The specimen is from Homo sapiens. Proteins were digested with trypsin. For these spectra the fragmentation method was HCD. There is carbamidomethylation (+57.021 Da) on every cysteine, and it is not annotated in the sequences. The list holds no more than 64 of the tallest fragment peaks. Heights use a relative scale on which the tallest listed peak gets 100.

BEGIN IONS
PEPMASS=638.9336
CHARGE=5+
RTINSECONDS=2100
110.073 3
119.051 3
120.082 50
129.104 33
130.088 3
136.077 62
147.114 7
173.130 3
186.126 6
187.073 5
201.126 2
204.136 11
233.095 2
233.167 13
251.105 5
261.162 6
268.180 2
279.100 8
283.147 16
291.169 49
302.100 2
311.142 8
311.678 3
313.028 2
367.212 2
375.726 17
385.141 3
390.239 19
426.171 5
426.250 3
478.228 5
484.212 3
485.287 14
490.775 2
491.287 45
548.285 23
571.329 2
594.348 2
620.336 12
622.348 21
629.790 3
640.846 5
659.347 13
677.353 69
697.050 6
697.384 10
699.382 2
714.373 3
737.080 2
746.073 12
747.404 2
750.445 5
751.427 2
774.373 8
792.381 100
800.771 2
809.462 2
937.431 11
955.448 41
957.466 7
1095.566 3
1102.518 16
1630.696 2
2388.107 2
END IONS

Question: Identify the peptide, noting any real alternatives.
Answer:
  KRAEHKTEDGKKEKYFLFYDGETVSGK: 99%

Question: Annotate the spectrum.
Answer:
* 147.114 = y1
* 204.136 = y2
* 291.169 = y3
* 390.239 = y4
* 491.287 = y5
* 620.336 = y6
* 677.353 = y7
* 792.381 = y8
* 955.448 = y9
* 478.228 = y9^2+
* 1102.518 = y10
* 485.287 = b4
* 622.348 = b5
* 311.678 = b5^2+
* 750.445 = b6
* 375.726 = b6^2+
* 426.250 = b7^2+
* 490.775 = b8^2+
* 1095.566 = b9
* 548.285 = b9^2+
* 640.846 = b11^2+
* 697.050 = b17^3+
* 746.073 = b18^3+
* 129.104 = y1-H2O
* 130.088 = y1-NH3
* 186.126 = y2-H2O
* 774.373 = y8-H2O
* 937.431 = y9-H2O
* 268.180 = b2-NH3
* 367.212 = b6-NH3^2+
* 173.130 = int(TV-CO)
* 187.073 = int(GE)
* 201.126 = int(TV)
* 233.167 = int(FL-CO)
* 251.105 = int(YD-CO)
* 261.162 = int(FL)
* 279.100 = int(YD)
* 283.147 = int(YF-CO)
* 302.100 = int(EDG)
* 311.142 = int(YF)
* 426.171 = int(FYD)
* 110.073 = immonium H
* 120.082 = immonium F
* 136.077 = immonium Y
* 697.384 = b17^3+ isotope

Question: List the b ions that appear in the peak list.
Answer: b4, b5, b6, b7, b8, b9, b11, b17 and b18.

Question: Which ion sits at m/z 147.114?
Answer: For m/z 147.114, the assignment is y1: the last residue (K), charge 1+.

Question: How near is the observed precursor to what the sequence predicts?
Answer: By calculation the m/z is 638.9292, which means an error of +6.9 ppm.